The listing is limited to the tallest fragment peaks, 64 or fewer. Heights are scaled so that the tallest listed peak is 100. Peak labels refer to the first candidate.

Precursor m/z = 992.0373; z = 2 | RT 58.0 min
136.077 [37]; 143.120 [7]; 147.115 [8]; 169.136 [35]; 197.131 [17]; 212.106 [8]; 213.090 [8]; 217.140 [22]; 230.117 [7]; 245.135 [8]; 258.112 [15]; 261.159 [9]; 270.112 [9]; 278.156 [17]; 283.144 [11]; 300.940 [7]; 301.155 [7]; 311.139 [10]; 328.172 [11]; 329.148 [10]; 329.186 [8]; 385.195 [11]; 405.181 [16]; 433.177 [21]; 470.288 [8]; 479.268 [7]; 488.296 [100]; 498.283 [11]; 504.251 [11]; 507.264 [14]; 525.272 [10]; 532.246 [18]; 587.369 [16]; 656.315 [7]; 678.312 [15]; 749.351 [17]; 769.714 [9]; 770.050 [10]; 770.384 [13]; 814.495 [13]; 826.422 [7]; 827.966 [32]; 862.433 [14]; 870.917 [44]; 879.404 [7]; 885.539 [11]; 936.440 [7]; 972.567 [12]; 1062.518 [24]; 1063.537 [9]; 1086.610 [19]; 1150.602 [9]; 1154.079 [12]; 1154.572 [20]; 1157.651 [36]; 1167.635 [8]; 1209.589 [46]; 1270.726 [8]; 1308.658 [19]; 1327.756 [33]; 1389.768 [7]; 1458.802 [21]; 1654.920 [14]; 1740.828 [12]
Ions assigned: y1 = 147.115, PV-CO internal = 169.136, PV internal = 197.131, a3 = 230.117, b3 = 258.112, y2 = 278.156, a4 = 301.155, b4-H2O = 311.139, PVM internal = 328.172, b4 = 329.148, PVMG internal = 385.195, y4-H2O = 470.288, y4 = 488.296, PVMGI internal = 498.283, b6-H2O = 507.264, b6 = 525.272, y5 = 587.369, b7 = 656.315, y8 = 814.495, b9 = 826.422, y17++ = 827.966, y9 = 885.539, y10 = 972.567, y11 = 1086.610, y12 = 1157.651, y13 = 1270.726, y14 = 1327.756, y15 = 1458.802, y17 = 1654.920
Potential peptides:
1. EAGAPVMGIANSAGGIVPIMK [99%]
Modified residues: none | Formula: C86H147N23O26S2 | Mass error: +13.7 ppm | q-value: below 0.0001 | Organism: Leuconostoc gelidum | Neutral mass: 1982.060 Da | Order taken from the database: E1-G3, P5-V6, G14-I16, P18-I19
Probable co-eluting peptide: IMPDGYVFAELASNTDNK (2+, m/z 992.98): b2 = 245.135, y2 = 261.159, y6 = 678.312, y7 = 749.351, y8 = 862.433, y10 = 1062.518, y11 = 1209.589, y12 = 1308.658, y16 = 1740.828

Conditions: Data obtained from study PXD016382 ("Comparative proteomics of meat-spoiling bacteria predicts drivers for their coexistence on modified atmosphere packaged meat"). Conditions of this sample: material: bacterial cells; medium: meat simulation medium; time: exponential growth phase. The enzyme used for digestion was trypsin. Run on Q Exactive HF-X, fragmented with HCD.